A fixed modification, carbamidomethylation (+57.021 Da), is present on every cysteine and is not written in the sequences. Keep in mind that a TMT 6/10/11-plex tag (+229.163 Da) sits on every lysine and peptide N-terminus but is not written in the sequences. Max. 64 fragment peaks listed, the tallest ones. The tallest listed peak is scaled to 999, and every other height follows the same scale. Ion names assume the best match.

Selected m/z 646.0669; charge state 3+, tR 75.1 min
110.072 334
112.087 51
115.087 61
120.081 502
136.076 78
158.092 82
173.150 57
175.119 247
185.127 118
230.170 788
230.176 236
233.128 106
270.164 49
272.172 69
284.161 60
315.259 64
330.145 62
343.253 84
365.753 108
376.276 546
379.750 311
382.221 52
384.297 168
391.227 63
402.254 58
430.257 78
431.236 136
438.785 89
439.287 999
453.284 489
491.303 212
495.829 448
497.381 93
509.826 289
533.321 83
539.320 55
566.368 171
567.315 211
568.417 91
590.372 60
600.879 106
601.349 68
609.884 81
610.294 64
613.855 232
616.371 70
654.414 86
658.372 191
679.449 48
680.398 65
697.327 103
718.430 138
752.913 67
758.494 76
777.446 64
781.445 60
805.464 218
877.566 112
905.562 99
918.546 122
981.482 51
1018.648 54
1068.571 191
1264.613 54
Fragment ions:
- 376.276: y1
- 491.303: y2
- 590.372: y3
- 718.430: y5
- 805.464: y6
- 918.546: y7
- 758.494: b3
- 379.750: b3(2+)
- 905.562: b4
- 453.284: b4(2+)
- 1018.648: b5
- 509.826: b5(2+)
- 566.368: b6(2+)
- 609.884: b7(2+)
- 600.879: b7-H2O(2+)
- 877.566: a4
- 120.081: Imm-F
- 230.170: cleaved tag
Putative peptide: KGNFILSAGVDK
Match confidence: 0.99
Modifications: only the fixed ones
Error: +1.4 ppm
Matched intensity: 43%
Bonds covered: 8 of 11
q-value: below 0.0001
Organism: Homo sapiens
Neutral mass: 1935.179 Da
Order not fixed by the main ion series: K1-N3, A8-G9
Probably mixed in: GSLGGGFSSGGFSGGSFSR [z=3] - y1 175.119, b5 601.349, y6 610.294, b6 658.372, y7 697.327

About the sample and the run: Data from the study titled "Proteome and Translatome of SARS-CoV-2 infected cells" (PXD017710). Organism of origin: Homo sapiens. Experimental condition: run type: fraction series; material: cells; fraction: 7. Enzyme: trypsin. These are HCD spectra acquired on Q Exactive HF.